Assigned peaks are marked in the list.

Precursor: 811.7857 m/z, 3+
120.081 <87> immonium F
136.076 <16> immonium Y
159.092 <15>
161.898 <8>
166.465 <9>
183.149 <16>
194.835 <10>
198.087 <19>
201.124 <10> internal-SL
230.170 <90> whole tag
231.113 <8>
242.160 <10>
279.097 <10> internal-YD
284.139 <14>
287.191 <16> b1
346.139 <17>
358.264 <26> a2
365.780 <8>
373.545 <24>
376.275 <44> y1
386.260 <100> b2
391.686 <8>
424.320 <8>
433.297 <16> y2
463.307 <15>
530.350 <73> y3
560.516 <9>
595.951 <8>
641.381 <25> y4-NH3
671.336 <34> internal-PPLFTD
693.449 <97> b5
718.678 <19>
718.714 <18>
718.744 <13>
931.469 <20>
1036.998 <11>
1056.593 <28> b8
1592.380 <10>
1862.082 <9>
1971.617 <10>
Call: [+229.1629]-GVPPLFTDLQSLYDQPGK[+229.1629] (90%)
Modified residues: a TMT 6/10/11-plex tag on the N-terminus and a TMT 6/10/11-plex tag on K18
Formula: C107[13C]8H179N23[15N]2O32
Error: -0.2 ppm
Cleavages seen: 7 of 17

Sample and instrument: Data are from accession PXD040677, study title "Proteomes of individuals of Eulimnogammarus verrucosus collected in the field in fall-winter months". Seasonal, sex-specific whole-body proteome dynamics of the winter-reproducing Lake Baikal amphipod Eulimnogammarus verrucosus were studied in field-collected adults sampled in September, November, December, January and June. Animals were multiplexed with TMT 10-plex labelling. Recorded for this sample: organism: Eulimnogammarus verrucosus; material: whole body; setting: lake littoral, field collected. enzyme=trypsin. The measurements were made on Q Exactive HF. Fragment m/z values are singly charged equivalents where a charge could be assigned, and as recorded otherwise.